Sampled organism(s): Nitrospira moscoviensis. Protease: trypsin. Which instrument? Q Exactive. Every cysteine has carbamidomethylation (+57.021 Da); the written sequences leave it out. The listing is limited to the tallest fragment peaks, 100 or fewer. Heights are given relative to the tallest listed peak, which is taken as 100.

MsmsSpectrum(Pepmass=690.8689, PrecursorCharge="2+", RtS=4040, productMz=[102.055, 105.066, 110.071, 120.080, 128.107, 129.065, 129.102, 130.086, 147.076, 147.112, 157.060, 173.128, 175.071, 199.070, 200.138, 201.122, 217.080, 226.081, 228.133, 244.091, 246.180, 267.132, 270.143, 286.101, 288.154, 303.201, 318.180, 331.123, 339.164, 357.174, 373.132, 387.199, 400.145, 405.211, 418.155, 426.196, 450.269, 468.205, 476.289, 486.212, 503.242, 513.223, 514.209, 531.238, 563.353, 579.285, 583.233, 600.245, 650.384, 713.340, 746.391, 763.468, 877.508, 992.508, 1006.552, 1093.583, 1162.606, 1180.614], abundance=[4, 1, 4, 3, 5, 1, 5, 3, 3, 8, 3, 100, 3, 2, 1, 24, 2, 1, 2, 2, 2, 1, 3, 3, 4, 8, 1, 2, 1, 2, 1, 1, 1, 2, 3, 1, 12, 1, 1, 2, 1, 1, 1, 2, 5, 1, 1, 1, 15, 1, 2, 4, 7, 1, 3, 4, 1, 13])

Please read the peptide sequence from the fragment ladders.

Precursor at m/z 690.8689 and 2+, hence neutral mass 1379.723 Da.

Take water plus a proton (19.018) as the start and read the y series from the C-terminus:
y1 147.112: +128.094 = K
y2 246.180: +99.068 = V
y3 303.201: +57.021 = G
y4 450.269: +147.068 = F
y5 563.353: +113.084 = L/I
y6 650.384: +87.031 = S
y7 763.468: +113.084 = L/I
y8 877.508: +114.040 = N
y9 1006.552: +129.044 = E
y10 1093.583: +87.031 = S
y11 1180.614: +87.031 = S
Delta mass, final y ion to intact peptide (MH+): 200.12 = a mass that would fit L/I + S, or T + V

Here is the b series, read from the N-terminus and starting from a proton (1.007):
b2 201.122: +200.115 = a mass that would fit L/I + S, or T + V
b3 288.154: +87.032 = S

These singly charged ions give only part of the sequence: (200.115 Da)SSENLSLFGVK. I and L are not distinguished.

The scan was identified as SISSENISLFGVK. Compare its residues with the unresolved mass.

The gap of 200.115 is SI, calculated 200.116.
The whole peptide comes to 1379.730 Da, against 1379.723 measured.

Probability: 99%
Annotation:
- 102.055: E immonium
- 120.080: F immonium
- 129.102: y1-H2O
- 130.086: y1-NH3
- 147.076: internal-SS-CO
- 147.112: y1
- 157.060: internal-SS-H2O
- 173.128: a2
- 175.071: internal-SS
- 199.070: internal-SE-H2O
- 200.138: internal-NI-CO
- 201.122: b2
- 217.080: internal-SE
- 226.081: internal-EN-H2O
- 228.133: internal-NI
- 244.091: internal-EN
- 246.180: y2
- 270.143: b3-H2O
- 288.154: b3
- 303.201: y3
- 318.180: internal-LFG
- 331.123: internal-SEN
- 357.174: b4-H2O
- 405.211: internal-SLFG
- 418.155: internal-SSEN
- 450.269: y4
- 486.212: b5-H2O
- 563.353: y5
- 650.384: y6
- 713.340: b7-H2O
- 763.468: y7
- 877.508: y8
- 1006.552: y9
- 1093.583: y10
- 1162.606: y11-H2O
- 1180.614: y11